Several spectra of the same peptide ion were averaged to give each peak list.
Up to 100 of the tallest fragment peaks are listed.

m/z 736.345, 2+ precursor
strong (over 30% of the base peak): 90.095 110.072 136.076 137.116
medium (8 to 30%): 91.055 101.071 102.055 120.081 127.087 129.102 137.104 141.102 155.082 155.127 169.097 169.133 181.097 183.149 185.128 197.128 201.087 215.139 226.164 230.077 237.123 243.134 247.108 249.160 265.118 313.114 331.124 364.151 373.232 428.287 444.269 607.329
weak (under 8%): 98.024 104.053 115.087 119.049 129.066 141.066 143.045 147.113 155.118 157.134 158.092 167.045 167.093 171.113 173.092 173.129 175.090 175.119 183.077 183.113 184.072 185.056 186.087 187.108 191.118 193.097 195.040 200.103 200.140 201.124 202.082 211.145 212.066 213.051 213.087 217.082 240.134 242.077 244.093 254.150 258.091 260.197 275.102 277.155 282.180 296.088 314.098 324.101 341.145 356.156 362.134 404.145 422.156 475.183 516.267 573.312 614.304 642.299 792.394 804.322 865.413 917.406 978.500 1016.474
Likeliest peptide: NDTYLEYEAFAK[Label:13C(6)15N(2)]
Certainty: very high, 99%
Molecular formula: C61[13C]6H94N12[15N]2O23
Calculated monoisotopic mass: 1470.6758 Da
Intensity explained: 35%
Bonds covered: 9 of 11
From protein: Nucleoside-specific channel-forming protein Tsx (tsx, P0A927)
Residues: 55-66
Species: Escherichia coli
Stretches of unproven order: N1-D2, E6-Y7
Peak labels: 102.055: Imm-E, 120.081: Imm-F, 136.076: Imm-Y, 137.116: y1-H2O, 155.127: y1, 202.082: a2, 212.066: b2-H2O, 213.051: b2-NH3, 226.164: y2, 230.077: b2, 313.114: b3-H2O, 314.098: b3-NH3, 331.124: b3, 364.151: YEA internal, 373.232: y3, 404.145: EYE-H2O internal, 422.156: EYE internal, 444.269: y4, 573.312: y5, 865.413: y7, 978.500: y8

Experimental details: The sample originates from Escherichia coli. Fragmentation was carried out by HCD.